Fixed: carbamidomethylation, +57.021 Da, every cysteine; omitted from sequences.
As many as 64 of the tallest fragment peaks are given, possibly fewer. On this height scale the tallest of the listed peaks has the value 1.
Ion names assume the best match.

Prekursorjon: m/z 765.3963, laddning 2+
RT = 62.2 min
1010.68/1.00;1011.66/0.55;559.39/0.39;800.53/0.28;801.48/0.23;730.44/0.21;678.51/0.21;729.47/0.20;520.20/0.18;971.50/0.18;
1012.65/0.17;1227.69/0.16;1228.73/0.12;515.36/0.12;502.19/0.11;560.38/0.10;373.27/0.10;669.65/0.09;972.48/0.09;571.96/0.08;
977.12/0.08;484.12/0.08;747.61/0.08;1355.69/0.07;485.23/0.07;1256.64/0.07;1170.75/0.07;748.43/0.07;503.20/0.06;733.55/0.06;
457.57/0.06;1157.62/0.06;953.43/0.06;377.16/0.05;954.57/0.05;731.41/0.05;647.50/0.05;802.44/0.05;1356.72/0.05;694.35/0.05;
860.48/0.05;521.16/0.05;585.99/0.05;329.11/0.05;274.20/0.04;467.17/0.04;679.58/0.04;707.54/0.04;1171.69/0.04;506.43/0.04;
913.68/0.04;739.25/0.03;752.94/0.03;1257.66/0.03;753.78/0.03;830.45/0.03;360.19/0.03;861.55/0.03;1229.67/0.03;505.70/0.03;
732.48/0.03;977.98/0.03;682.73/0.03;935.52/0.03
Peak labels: y2 at 274.20; y3 at 373.27; y4 at 559.39; y5 at 729.47; y6 at 800.53; y7 at 913.68; y8 at 1010.68; y9 at 1170.75; y9++ at 585.99; y10 at 1227.69; b4 at 360.19; b5 at 520.20; b7 at 730.44; b9 at 971.50; b10 at 1157.62; b11 at 1256.64; b5-H2O at 502.19; b9-H2O at 953.43; y11++ or b12++ at 678.51; b5 13C at 521.16; y4 13C at 560.38; b7 13C at 731.41; b9 13C at 972.48; y8 13C at 1011.66; y9 13C at 1171.69; y10 13C at 1228.73; b11 13C at 1257.66
Putative peptide: SSQGCPIAK(ac)WVVR
Probability: 0.99
Chemical formula: C67H108N20O19S | Calculated monoisotopic mass: 1528.7820 Da | Error: -2.6 ppm | Explained intensity: 66% | Backbone bonds with an ion: 9 of 12 | Protein match: Methylcytosine dioxygenase TET2 (TET2, Q6N021) | Precursor neutral mass: 1528.778 Da | Order not fixed by the main ion series: S1-Q3, V12-R13

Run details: Digestion enzyme: trypsin. The fragmentation method was CID, and the measurements were made on LTQ Orbitrap Elite. Fragment masses are of low resolution, good to about 0.5 m/z.